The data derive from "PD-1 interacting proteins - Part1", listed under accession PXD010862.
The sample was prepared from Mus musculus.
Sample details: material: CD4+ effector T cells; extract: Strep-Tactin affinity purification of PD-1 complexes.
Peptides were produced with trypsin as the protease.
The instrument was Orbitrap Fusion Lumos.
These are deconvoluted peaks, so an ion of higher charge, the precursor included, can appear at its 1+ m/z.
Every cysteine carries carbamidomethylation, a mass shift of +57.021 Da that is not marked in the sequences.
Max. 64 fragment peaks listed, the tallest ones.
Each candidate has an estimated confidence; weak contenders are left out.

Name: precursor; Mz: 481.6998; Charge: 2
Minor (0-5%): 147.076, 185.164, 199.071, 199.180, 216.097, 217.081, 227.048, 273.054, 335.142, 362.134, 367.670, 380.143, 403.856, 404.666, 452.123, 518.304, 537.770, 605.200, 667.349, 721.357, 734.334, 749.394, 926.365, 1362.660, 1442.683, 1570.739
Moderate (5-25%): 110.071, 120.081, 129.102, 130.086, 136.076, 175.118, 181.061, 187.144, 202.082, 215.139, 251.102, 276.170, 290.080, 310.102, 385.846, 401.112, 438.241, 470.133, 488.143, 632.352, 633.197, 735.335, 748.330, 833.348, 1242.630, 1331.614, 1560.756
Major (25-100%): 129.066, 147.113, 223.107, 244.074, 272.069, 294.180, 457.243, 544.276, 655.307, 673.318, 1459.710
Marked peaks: y1 +K (147.113); y2 +F (294.180); y3 +Y (457.243); y4 +S (544.276); y5 +E (673.318); y6 +C (833.348); b2 +EC (290.080); y1-H2O (129.102); y1-NH3 (130.086); y2-H2O (276.170); y5-H2O (655.307); b2-H2O (272.069); b3-H2O (401.112); b4-H2O (488.143); int. ES-H2O (199.071); int. ES (217.081); int. SY-CO (223.107); int. SY (251.102); int. ESY-H2O (362.134); int. ESY (380.143); imm(F) (120.081); imm(Y) (136.076)
Proposed sequence: ECESYFK
Estimated confidence: very strong
Lower-ranked matches: none
Molecular formula: C42H59N9O15S
Share of listed intensity explained: 58%
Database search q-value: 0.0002
Order not fixed by the main ion series: none